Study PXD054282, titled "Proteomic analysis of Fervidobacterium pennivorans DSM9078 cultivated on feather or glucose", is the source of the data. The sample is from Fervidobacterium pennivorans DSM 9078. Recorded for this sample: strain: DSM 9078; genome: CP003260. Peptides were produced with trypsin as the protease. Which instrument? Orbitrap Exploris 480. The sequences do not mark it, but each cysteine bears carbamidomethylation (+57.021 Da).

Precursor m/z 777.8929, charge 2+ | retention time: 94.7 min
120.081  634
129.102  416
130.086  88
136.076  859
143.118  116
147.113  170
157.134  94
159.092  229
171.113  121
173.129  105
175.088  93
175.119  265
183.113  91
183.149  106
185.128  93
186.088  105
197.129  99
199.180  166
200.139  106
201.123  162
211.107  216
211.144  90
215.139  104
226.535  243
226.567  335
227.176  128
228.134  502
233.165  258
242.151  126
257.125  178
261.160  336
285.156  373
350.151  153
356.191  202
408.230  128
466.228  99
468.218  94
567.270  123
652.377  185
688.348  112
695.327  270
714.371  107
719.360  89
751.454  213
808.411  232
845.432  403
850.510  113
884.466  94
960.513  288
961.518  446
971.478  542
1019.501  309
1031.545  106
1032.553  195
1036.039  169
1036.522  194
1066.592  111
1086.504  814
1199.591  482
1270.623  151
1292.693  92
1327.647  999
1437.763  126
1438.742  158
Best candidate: VQGAIDYIQNMFR
Confidence in the match: 0.99
Modified residues: none | Elemental formula: C69H107N19O20S | Precursor mass error: +3.3 ppm | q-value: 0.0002 | Protein's organism: Fervidobacterium pennivorans | Order taken from the database: V1-Q2, N10-F12
Fragment annotation: y11 1327.647, imm Y 136.076, y8 1086.504, imm F 120.081, y7 971.478, b2 228.134, y9 1199.591, b3 285.156, y5 695.327, y1 175.119, y6 808.411, b2-NH3 211.107, b4 356.191, internal QGA 257.125, y10 1270.623, internal IQ 242.151, y4 567.270, a2 200.139, internal QG 186.088, internal AI-CO 157.134, internal AI 185.128